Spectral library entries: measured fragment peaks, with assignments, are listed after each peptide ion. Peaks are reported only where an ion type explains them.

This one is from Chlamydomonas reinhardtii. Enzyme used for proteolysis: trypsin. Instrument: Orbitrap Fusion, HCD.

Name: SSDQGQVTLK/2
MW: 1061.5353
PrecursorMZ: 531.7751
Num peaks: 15
129.102 25 y1-H2O
147.076 49 a2
147.113 38 y1
157.061 26 b2-H2O
175.071 23 b2
260.197 30 y2
272.087 38 b3-H2O
290.097 28 b3
361.244 62 y3
460.314 32 y4
522.766 27 p-H2O(2+)
645.393 100 y6
756.425 40 y7-NH3
773.453 30 y7
888.479 84 y8
Estimated confidence: secure

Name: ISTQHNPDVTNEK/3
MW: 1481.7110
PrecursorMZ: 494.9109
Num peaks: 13
173.128 34 a2
201.123 21 b2
401.701 20 y7(2+)
454.205 23 STQH internal
481.217 23 TQHN internal
491.245 27 y4
527.251 24 y9(2+)
590.313 40 y5
641.804 18 y11(2+)
642.306 27 y11(2+) isotope
676.808 33 y12-NH3(2+)
685.320 100 y12(2+)
802.395 72 y7
Estimated confidence: secure